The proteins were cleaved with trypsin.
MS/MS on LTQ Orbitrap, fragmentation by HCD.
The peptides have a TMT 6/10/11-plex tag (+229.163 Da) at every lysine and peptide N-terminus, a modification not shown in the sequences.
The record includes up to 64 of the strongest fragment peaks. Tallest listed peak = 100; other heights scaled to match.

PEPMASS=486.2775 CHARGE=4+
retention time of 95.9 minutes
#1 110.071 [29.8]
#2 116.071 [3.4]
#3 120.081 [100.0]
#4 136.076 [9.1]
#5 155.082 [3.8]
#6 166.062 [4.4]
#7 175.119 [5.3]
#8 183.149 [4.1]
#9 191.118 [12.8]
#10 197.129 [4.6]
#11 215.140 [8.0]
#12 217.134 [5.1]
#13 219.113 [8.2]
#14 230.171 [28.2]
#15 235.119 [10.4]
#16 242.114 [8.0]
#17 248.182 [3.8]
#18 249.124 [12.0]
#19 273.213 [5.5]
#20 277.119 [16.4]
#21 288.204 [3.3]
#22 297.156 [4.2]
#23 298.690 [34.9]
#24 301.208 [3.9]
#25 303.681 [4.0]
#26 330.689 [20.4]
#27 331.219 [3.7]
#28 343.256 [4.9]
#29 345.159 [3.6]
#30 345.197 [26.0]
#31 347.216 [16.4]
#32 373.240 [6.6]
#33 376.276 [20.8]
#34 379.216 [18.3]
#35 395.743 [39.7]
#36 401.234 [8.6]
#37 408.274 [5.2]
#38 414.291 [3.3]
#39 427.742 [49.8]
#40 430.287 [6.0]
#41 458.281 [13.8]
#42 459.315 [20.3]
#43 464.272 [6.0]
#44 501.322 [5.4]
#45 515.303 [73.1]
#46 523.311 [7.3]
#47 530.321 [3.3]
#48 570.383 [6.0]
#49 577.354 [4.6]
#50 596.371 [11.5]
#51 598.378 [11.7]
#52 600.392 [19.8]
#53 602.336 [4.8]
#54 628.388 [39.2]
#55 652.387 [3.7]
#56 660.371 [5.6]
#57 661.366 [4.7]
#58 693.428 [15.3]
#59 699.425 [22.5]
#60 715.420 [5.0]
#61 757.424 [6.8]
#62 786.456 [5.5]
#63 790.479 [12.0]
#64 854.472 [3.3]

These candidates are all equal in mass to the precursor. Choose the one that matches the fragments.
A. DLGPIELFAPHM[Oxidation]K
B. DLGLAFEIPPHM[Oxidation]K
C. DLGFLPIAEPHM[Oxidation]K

Final answer: B, DLGLAFEIPPHM[Oxidation]K.

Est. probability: 99%
Peak identities: immonium H (110.07); immonium F (120.08); internal AF-CO (191.12); internal AF (219.11); tag ion (230.17); internal PH (235.12); internal FE-CO (249.12); internal FE (277.12); y3-CH4SO++ (298.69); y3++ (330.69); b1 (345.20); y4-CH4SO++ (347.22); y1 (376.28); y4++ (379.22); y5-CH4SO++ (395.74); y5++ (427.74); a2 (430.29); b2 (458.28); y2-CH4SO (459.32); b3 (515.30); y2 (523.31); y3-CH4SO (596.37); a4 (600.39); b4 (628.39); y3 (660.37); y4-CH4SO (693.43); b5 (699.43); y4 (757.42); y5-CH4SO (790.48); y5 (854.47)